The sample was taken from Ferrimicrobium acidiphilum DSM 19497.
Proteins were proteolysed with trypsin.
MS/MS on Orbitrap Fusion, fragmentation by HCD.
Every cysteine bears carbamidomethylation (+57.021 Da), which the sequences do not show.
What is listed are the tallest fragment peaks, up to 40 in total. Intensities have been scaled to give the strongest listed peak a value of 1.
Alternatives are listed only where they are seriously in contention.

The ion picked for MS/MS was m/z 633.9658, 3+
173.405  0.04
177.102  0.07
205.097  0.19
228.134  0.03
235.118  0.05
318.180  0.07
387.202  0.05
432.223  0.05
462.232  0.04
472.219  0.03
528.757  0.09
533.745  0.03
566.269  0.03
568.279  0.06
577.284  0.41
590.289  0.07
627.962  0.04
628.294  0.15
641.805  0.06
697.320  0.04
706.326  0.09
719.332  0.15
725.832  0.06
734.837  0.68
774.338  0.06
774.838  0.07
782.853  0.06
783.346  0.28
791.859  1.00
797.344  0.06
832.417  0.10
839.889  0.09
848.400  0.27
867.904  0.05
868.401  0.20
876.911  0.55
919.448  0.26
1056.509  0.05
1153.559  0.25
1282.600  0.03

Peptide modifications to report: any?
Negative.

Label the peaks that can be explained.
462.232 is y4 | 590.289 is y5 | 719.332 is y6 | 832.417 is y7 | 919.448 is y8 | 1056.509 is y9 | 528.757 is y9++ | 1153.559 is y10 | 577.284 is y10++ | 1282.600 is y11 | 641.805 is y11++ | 706.326 is y12++ | 734.837 is y13++ | 791.859 is y14++ | 848.400 is y15++ | 876.911 is y16++ | 205.097 is b2 | 318.180 is b3 | 432.223 is b4 | 568.279 is y10-H2O++ | 697.320 is y12-H2O++ | 725.832 is y13-H2O++ | 782.853 is y14-H2O++ | 783.346 is y14-NH3++ | 839.889 is y15-NH3++ | 867.904 is y16-H2O++ | 868.401 is y16-NH3++ | 472.219 is b5-NH3 | 177.102 is a2 | 627.962 is prec-H2O+++ | 628.294 is prec-NH3+++ | 228.134 is int(LN) | 235.118 is int(PH)

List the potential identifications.
- FGLNGEEPHSIEQASER: 0.99